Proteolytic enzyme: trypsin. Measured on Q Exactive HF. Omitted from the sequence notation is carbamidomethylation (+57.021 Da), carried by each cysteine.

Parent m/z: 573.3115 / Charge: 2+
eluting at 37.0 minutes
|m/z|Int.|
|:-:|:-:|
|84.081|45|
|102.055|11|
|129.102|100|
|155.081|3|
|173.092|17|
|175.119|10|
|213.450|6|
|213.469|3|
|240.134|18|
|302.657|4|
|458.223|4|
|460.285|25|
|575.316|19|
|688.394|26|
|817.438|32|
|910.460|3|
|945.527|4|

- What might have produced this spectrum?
  AEKELDALTR
Match probability: 99%
Alternatives: none in contention

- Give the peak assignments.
    84.081 Imm-K-NH3
  817.438 y7
  688.394 y6
  460.285 y4
  575.316 y5
  173.092 a2
  102.055 Imm-E
  175.119 y1
  458.223 b4
  945.527 y8

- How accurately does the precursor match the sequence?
  The error is -0.3 ppm, given a calculated m/z of 573.3117.